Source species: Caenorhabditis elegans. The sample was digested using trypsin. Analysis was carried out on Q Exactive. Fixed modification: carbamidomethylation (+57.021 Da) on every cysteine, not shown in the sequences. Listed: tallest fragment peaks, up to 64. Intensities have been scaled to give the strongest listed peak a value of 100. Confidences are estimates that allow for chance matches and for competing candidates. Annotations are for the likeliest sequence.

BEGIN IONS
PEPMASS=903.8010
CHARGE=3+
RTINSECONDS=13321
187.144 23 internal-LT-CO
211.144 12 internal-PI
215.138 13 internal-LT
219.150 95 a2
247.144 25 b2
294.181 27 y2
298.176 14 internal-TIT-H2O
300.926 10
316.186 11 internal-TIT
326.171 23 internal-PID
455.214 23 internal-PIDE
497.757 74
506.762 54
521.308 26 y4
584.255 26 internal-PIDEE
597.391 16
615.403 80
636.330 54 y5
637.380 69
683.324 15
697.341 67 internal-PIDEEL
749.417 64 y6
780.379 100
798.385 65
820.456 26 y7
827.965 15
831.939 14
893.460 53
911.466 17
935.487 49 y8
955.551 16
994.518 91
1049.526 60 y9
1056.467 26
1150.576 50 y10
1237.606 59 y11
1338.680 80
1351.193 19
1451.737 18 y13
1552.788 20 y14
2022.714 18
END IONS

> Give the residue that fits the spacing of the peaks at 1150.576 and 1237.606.
Subtraction gives 87.030, which matches the residue mass of serine (S) (87.032).

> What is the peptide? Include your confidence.
FVPIDEELTITLTSTNDAIDNLFK
Probability: 0.99